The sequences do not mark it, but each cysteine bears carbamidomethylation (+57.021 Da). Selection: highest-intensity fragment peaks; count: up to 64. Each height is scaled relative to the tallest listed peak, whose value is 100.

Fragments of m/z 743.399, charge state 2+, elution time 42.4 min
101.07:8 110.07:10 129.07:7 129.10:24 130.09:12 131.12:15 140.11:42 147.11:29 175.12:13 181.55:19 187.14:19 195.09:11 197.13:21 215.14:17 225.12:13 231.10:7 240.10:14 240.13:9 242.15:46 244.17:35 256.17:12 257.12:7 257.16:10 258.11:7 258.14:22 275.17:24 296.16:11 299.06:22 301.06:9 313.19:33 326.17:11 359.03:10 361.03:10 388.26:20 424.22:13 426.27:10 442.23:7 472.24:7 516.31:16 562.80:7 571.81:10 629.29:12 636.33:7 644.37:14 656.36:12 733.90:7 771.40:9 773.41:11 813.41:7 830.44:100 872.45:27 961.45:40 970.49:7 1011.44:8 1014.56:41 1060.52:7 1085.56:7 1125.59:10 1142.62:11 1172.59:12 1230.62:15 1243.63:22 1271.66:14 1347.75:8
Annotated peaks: 147.11: y1 +K | 275.17: y2 +Q | 388.26: y3 +I | 516.31: y4 +Q | 644.37: y5 +Q | 773.41: y6 +E | 830.44: y7 +G | 1014.56: y8 +K(prop) | 1142.62: y9 +Q | 571.81: y9++ | 1271.66: y10 +E | 636.33: y10++ | 215.14: b2 +LT | 472.24: b4 +EQ | 656.36: b5 +K(prop) | 970.49: b8 +GEQ | 129.10: y1-H2O | 130.09: y1-NH3 | 257.16: y2-H2O | 258.14: y2-NH3 | 813.41: y7-NH3 | 1125.59: y9-NH3 | 562.80: y9-H2O++ | 197.13: b2-H2O | 326.17: b3-H2O | 187.14: a2 | 231.10: int. TE | 240.10: int. EQ-H2O | 242.15: int. K(prop)G | 257.12: int. QQ | 258.11: int. EQ | 313.19: int. QK(prop) | 424.22: int. EQK(prop)-H2O | 442.23: int. EQK(prop) | 101.07: imm. Q
Best hit: LTEQK(prop)GEQQIQK
Estimated probability: 0.90
Share of listed intensity explained: 59%
Bond coverage: 10 of 11
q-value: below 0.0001
Source protein: FACT complex subunit SPT16 (SUPT16H, Q9Y5B9)
Organism: Homo sapiens
Measured neutral mass: 1484.783 Da
Stretches of unproven order: L1-T2

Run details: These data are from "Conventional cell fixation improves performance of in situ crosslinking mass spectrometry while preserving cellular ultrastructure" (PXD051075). Species listed for the study: Escherichia coli and Homo sapiens. Recorded for this sample: strain: A549; material: cells; treatment: no fixation; dose: 1 mM labeling reagent; time: 30 min labeling; medium: Ham's F-12K with 10% FBS. The digestion used trypsin. Which instrument and fragmentation? Orbitrap Eclipse and HCD.